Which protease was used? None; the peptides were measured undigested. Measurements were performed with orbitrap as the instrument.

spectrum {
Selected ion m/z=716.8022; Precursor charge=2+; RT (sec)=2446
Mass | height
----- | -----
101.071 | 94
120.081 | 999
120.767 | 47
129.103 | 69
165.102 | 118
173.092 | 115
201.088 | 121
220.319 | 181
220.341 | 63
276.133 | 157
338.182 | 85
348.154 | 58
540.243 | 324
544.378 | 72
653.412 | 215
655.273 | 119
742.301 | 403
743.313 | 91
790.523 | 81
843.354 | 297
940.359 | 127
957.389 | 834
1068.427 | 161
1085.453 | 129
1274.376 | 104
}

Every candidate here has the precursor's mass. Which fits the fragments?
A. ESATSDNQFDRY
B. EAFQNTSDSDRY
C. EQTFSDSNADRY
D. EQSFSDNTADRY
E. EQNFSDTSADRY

Which one? B, EAFQNTSDSDRY. Number of matched b and y ions: 2 for A, 9 for B, 1 for C, 1 for D and 1 for E.

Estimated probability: 99%
Interpreted peaks:
- immonium Q, 101.071
- immonium F, 120.081
- a2, 173.092
- b2, 201.088
- int. FQ, 276.133
- y2, 338.182
- b3, 348.154
- y4, 540.243
- y5, 655.273
- y6, 742.301
- y7, 843.354
- y8-NH3, 940.359
- y8, 957.389
- y9-NH3, 1068.427
- y9, 1085.453